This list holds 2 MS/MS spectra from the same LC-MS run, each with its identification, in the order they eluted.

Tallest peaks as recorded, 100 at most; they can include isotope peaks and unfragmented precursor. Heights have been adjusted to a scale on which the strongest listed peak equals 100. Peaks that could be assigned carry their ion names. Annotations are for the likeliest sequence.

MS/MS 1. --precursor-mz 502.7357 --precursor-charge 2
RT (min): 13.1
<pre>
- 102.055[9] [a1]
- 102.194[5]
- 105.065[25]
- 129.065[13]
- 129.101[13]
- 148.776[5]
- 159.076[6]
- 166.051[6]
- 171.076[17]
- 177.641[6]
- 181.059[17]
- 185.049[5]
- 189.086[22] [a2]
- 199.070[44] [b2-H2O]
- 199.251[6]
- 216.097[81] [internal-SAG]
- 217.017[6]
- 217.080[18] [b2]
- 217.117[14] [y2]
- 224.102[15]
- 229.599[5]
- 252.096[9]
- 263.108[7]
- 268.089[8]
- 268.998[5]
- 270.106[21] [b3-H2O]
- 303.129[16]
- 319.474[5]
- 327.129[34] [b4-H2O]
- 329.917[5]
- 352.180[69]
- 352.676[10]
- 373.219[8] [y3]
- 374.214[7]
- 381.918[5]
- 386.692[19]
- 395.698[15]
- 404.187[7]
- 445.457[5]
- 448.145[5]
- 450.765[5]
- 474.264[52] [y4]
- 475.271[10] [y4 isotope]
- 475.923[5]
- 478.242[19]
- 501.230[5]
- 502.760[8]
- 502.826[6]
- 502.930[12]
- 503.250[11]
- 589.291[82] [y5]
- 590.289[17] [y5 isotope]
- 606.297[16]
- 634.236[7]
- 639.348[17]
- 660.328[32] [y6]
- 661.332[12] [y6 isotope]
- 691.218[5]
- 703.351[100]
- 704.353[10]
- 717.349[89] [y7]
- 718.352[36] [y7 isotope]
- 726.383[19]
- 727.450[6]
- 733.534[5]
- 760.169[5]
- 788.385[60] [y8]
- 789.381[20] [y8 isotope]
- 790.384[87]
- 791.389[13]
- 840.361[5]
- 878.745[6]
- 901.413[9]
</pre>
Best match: ESAGADTRPT - near certain
Error: -0.2 ppm
Source protein: NADH dehydrogenase [ubiquinone] iron-sulfur protein 3, mitochondrial (NDUFS3, O75489)
Residues whose order the peaks leave open: E1-S2, P9-T10

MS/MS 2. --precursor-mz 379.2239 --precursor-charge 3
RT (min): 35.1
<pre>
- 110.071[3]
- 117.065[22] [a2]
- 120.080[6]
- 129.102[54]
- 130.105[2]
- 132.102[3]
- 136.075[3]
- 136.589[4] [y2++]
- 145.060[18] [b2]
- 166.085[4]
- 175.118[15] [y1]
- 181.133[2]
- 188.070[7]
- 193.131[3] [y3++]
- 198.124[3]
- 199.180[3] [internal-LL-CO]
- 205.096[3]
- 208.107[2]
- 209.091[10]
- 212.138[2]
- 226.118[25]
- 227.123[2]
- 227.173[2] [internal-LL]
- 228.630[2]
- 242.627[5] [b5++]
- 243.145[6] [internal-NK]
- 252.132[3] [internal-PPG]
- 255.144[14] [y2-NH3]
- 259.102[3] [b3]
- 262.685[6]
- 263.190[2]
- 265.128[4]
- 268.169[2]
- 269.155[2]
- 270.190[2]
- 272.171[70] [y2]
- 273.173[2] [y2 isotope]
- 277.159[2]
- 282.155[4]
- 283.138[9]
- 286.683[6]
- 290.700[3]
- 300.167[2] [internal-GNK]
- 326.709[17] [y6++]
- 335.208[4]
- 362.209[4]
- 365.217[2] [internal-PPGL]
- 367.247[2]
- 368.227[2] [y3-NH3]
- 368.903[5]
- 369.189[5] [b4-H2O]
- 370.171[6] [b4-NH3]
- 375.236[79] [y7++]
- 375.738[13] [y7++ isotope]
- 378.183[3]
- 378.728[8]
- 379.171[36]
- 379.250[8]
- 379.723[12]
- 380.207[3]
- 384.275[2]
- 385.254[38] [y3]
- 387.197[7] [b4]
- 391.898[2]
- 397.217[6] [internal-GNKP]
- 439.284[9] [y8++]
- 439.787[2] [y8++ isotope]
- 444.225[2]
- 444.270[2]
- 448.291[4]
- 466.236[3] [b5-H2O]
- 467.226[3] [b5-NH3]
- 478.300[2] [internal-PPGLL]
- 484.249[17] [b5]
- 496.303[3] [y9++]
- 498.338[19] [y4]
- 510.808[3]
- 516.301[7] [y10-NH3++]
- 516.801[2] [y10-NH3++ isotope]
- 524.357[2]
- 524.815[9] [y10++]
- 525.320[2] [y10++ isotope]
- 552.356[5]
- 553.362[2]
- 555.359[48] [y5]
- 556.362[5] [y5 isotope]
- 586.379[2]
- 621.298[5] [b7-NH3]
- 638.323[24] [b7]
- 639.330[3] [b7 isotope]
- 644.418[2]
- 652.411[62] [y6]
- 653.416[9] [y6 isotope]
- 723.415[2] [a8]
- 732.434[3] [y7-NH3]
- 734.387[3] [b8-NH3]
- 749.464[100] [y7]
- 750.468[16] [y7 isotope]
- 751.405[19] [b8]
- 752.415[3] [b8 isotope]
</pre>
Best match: SGNKPPGLLPR - near certain
Error: -0.9 ppm
Source protein: Glutathione S-transferase kappa 1 (GSTK1, Q9Y2Q3)
Residues whose order the peaks leave open: none

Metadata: The biological source of the sample is Homo sapiens. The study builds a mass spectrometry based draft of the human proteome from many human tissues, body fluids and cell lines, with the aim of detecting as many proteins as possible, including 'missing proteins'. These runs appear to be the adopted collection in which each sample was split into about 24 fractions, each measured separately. Peptide fragmentation: HCD.